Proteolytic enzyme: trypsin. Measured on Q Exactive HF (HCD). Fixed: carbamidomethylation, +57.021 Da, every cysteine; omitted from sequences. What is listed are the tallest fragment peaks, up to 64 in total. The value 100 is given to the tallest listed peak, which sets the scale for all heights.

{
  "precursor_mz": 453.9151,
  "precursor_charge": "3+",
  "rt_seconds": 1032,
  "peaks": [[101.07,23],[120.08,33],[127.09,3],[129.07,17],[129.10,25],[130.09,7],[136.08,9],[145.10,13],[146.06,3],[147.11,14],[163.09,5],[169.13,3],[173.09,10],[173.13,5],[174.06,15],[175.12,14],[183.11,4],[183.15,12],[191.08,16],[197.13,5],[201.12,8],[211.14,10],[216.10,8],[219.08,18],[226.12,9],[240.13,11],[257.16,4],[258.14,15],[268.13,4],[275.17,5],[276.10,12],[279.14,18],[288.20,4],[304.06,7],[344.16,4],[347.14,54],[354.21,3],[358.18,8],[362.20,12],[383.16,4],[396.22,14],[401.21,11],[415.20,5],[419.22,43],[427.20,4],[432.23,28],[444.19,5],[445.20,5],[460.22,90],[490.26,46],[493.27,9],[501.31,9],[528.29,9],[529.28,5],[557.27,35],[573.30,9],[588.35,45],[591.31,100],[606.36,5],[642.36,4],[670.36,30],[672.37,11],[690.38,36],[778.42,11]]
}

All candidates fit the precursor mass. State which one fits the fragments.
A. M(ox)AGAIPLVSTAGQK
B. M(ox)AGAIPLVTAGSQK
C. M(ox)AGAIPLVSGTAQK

M(ox)AGAIPLVTAGSQK, candidate B. Matched b and y ions by option: 10 for A, 13 for B and 10 for C.

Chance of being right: 99%
Fragment assignments:
101.07,Imm-Q
129.07,internal AG
129.10,y1-H2O
130.09,y1-NH3
147.11,y1
173.09,y3-NH3²⁺
173.13,internal VT-CO
183.11,internal VT-H2O
183.15,internal IP-CO
191.08,a2
201.12,internal VT
211.14,internal IP
216.10,internal SQ
219.08,b2
257.16,y2-H2O
258.14,y2-NH3
275.17,y2
276.10,b3
344.16,internal AGSQ
347.14,b4
362.20,y3
396.22,b5-CH4SO
401.21,y4-H2O
419.22,y4
432.23,a5
460.22,b5
490.26,y5
493.27,b6-CH4SO
529.28,a6
557.27,b6
573.30,y6-H2O
591.31,y6
606.36,b7-CH4SO
642.36,a7
670.36,b7
672.37,y7-H2O
690.38,y7